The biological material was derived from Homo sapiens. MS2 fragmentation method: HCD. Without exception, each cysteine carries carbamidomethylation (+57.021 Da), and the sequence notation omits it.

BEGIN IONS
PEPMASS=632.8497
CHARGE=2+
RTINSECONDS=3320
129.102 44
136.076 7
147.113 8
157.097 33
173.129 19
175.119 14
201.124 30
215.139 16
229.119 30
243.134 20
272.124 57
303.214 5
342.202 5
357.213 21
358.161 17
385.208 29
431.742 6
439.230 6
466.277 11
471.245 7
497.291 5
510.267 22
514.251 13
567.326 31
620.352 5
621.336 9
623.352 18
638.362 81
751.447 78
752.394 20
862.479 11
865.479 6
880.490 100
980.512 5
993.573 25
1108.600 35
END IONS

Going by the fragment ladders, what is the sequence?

The precursor has m/z 632.8497 and charge 2+, which gives a neutral mass of 1263.685 Da.

y series (read from the C-terminus; start 19.018, water plus a proton):
y1 147.113: +128.095 = K
y2 303.214: +156.101 = R
y3 466.277: +163.063 = Y
y4 567.326: +101.049 = T
y5 638.362: +71.036 = A
y6 751.447: +113.085 = L/I
y7 880.490: +129.043 = E
y8 993.573: +113.083 = L/I
y9 1108.600: +115.027 = D
From the last y ion to the whole peptide (MH+): 156.09 = possibly R, or G + V

The b series is read from the N-terminus and starts from a proton (1.007):
b? 157.097: +156.090 = possibly R, or G + V
b? 272.124: +115.027 = D
b? 385.208: +113.084 = L/I
b? 514.251: +129.043 = E

These singly charged ions give only part of the sequence: <gap 156.090>DLELATYRK. Leu and Ile weigh the same, so both are written L.

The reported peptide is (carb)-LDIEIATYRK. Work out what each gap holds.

Gap 156.090 -> (carb)-L (156.090)
Whole peptide: calculated 1263.682 Da, measured 1263.685.

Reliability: 99%
Annotation:
a1: 129.10
immonium Y: 136.08
y1: 147.11
b1: 157.10
internal-DI-CO: 201.12
internal-IE-CO: 215.14
internal-DI: 229.12
internal-IE: 243.13
b2: 272.12
y2: 303.21
a3: 357.21
internal-DIE: 358.16
b3: 385.21
y7-H2O^2: 431.74
y3: 466.28
internal-DIEI: 471.25
y8^2: 497.29
b4: 514.25
y4: 567.33
y5-H2O: 620.35
y5-NH3: 621.34
y5: 638.36
y6: 751.45
y7-H2O: 862.48
y7: 880.49
y8: 993.57
y9: 1108.60